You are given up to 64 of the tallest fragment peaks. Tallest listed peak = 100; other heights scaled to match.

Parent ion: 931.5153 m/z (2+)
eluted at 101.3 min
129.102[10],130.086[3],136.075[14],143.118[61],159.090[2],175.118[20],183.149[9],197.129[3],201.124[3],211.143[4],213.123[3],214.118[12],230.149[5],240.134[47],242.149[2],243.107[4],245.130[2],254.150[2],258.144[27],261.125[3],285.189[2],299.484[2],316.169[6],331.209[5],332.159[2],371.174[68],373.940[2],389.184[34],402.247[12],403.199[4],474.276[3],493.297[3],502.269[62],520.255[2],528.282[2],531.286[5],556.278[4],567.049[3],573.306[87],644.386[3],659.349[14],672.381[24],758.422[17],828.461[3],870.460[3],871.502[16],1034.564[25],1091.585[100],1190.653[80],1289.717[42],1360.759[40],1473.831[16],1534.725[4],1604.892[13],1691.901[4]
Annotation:
175.118: y1+
331.209: y3+
402.247: y4+
531.286: y5+
659.349: y6+
758.422: y7+
871.502: y8+
1034.564: y9+
1091.585: y10+
1190.653: y11+
1289.717: y12+
1360.759: y13+
1473.831: y14+
1604.892: y15+
1691.901: y16+
258.144: b2+
389.184: b3+
502.269: b4+
573.306: b5+
672.381: b6+
828.461: b8+
240.134: b2-H2O+
371.174: b3-H2O+
143.118: a1+
230.149: a2+
474.276: a4+
245.130: internal-ML
316.169: internal-MLA
403.199: internal-SMLA
136.075: immonium Y
Peptide call: [Carbamidomethyl]-ISMLAVVGYLVQEAGVR - 85%
PTMs: carbamidomethylation on the N-terminus | Molecular formula: C83H140N22O24S | Calculated mass: 1861.0132 Da | Mass error: +1.6 ppm | Bond coverage: 15 of 16 | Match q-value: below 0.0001

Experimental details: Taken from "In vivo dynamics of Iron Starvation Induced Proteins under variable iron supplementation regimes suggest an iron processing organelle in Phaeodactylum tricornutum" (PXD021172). Origin (species): Phaeodactylum tricornutum. The sample: material: cells. Protease used: trypsin. The experiment used Q Exactive Plus as its mass spectrometer.